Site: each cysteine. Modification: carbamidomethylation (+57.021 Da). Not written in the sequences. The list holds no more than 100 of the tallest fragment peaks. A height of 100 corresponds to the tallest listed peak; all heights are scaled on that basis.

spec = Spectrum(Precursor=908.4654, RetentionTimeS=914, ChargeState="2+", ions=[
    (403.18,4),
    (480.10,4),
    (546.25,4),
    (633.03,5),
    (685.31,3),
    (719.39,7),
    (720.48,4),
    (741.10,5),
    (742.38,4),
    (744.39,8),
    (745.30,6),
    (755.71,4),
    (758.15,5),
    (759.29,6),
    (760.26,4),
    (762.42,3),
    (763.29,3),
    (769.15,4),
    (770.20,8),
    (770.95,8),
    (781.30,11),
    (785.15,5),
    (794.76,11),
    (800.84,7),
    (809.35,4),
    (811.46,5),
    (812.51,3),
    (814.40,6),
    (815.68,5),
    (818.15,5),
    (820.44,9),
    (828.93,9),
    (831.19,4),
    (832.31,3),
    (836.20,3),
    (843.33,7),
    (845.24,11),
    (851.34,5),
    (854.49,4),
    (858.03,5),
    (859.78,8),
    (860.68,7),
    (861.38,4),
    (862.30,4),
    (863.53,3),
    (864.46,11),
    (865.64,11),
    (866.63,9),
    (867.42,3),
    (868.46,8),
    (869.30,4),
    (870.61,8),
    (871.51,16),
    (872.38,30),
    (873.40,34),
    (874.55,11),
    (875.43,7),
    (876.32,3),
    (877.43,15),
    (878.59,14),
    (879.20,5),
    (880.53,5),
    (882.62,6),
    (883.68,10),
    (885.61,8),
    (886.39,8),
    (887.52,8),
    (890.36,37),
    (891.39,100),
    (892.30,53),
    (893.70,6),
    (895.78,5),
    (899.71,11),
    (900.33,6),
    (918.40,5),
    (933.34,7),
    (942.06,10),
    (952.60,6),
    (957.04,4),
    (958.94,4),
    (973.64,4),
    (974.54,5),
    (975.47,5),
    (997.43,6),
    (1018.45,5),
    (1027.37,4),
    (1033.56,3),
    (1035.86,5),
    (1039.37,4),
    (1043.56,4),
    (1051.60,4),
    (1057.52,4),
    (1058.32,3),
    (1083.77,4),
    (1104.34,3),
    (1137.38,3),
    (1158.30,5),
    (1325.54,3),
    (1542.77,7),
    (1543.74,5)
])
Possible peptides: {"SEIQAEQDRKVEEVR": 0.90}
Elemental formula: C74H126N24O29
Calculated mass: 1814.9123 Da
Precursor mass error: +2.2 ppm
Intensity explained: 10%
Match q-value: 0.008
Order not fixed by the main ion series: S1-R9, K10-E12, V14-R15
Labelled peaks: 403.18 y3; 742.38 y6-NH3; 759.29 y6; 760.26 y6 M+1; 873.40 a8; 899.71 p-H2O++; 1057.52 b9; 1542.77 b13; 1543.74 b13 M+1

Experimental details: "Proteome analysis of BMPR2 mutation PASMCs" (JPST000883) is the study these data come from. Origin (species): Mus musculus. Sample conditions: material: pulmonary artery smooth muscle cells; genotype: BMPR2 mutant, PERK conditional knockout; treatment: hypoxia. Proteins were subjected to digestion with trypsin. Acquired on Orbitrap Fusion ETD. Fragment m/z values are accurate only to about 0.5.